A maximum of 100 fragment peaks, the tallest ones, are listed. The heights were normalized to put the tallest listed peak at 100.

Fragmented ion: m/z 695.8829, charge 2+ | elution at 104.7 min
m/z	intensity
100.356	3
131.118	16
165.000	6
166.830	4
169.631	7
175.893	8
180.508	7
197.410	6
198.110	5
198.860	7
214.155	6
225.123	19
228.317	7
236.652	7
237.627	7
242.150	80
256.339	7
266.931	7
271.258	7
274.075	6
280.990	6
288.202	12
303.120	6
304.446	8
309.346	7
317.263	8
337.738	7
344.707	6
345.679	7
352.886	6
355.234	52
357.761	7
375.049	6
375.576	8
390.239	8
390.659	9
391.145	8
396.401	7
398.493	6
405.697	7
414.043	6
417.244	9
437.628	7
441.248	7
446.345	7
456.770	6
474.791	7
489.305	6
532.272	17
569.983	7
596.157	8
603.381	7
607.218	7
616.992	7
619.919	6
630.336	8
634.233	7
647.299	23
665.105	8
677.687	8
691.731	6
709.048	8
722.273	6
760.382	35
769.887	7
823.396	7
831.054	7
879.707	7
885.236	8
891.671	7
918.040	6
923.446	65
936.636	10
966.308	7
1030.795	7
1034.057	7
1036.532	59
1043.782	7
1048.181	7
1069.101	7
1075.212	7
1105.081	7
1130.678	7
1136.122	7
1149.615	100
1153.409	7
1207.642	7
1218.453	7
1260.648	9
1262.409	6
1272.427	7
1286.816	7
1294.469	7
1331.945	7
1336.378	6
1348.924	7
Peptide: IQLLYLDDEIR (very strong)
Mods: none; Molecular formula: C63H103N15O20; Calculated monoisotopic mass: 1389.7504 Da; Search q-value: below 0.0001; Measured neutral mass: 1389.751 Da; Residues whose order the peaks leave open: I1-Q2, I10-R11
Interpreted peaks: y2+ 288.202, y3+ 417.244, y4+ 532.272, y5+ 647.299, y6+ 760.382, y7+ 923.446, y8+ 1036.532, y9+ 1149.615, b2+ 242.150, b3+ 355.234, y10-NH3+ 1260.648, y10-H2O++ 630.336, b2-NH3+ 225.123, a2+ 214.155, internal LLY 390.239

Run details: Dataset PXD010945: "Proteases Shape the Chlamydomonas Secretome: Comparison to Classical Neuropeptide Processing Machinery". Sampled organism(s): Chlamydomonas reinhardtii. Sample conditions: material: soluble secretome of mating gametes; extract: SDS-PAGE gel slice, tryptic digest. Protein cleavage by trypsin. The instrument in this experiment was Orbitrap Fusion.